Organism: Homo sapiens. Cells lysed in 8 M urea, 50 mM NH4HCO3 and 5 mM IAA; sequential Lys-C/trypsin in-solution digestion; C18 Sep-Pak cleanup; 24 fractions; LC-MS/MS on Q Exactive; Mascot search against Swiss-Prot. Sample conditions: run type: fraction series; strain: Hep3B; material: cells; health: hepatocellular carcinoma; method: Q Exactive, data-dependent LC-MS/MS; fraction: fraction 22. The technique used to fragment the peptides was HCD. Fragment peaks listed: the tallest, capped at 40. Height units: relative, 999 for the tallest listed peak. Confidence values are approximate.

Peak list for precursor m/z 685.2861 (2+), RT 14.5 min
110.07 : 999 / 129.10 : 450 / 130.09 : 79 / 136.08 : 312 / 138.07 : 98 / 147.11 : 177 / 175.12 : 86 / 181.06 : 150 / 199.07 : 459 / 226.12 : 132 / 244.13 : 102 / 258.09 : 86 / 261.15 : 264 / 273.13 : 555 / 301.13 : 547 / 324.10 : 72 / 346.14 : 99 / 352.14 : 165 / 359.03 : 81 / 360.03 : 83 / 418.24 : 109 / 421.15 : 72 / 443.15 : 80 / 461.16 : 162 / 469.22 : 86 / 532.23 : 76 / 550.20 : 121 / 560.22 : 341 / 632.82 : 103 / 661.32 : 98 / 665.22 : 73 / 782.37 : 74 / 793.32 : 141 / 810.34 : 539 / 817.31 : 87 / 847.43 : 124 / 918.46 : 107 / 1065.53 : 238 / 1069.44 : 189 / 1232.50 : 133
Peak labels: 110.07 -> imm(H); 273.13 -> a2; 301.13 -> b2; 810.34 -> y6; 129.10 -> y1-H2O; 560.22 -> b4; 136.08 -> imm(Y); 261.15 -> y2; 1069.44 -> y8; 147.11 -> y1; 461.16 -> b3; 793.32 -> y6-NH3; 1232.50 -> y9; 550.20 -> int(PC[Carbamidomethyl]YE); 244.13 -> y2-NH3; 817.31 -> b6; 258.09 -> int(PC[Carbamidomethyl]); 443.15 -> b3-H2O; 130.09 -> y1-NH3; 532.23 -> a4; 421.15 -> int(PC[Carbamidomethyl]Y); 324.10 -> int(YC[Carbamidomethyl])
Best hit: HYC[Carbamidomethyl]VPC[Carbamidomethyl]YENK (high, 99%)
Monoisotopic mass: 1368.5591 Da | Error: -1.1 ppm | Explained intensity: 70% | Source protein: Four and a half LIM domains protein 3 (FHL3, Q13643) | Organism: Homo sapiens